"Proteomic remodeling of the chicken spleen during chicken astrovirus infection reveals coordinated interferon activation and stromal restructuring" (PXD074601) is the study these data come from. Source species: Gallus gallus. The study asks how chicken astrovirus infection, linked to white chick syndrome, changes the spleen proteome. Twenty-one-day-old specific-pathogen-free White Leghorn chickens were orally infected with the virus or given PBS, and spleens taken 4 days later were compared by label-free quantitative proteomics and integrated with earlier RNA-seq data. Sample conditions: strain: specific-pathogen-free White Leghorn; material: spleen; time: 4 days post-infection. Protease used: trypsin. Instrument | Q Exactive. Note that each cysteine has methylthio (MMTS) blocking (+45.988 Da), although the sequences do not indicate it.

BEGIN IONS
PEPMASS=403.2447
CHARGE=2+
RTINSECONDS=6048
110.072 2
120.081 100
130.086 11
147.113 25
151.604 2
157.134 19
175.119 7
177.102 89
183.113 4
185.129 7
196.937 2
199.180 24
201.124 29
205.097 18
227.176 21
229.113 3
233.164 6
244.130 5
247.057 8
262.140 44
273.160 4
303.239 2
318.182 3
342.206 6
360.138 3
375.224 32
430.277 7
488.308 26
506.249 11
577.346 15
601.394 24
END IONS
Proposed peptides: {"GFLLLDK": "firm"}
Formula: C39H64N8O10; Bonds covered: 5 of 6; Neutral mass: 804.475 Da; Order taken from the database: G1-F2
Peak assignments:
120.08,imm F
130.09,y1-NH3
147.11,y1
177.10,a2
199.18,internal-LL-CO
205.10,b2
227.18,internal-LL
244.13,y2-H2O
262.14,y2
318.18,b3
375.22,y3
488.31,y4
601.39,y5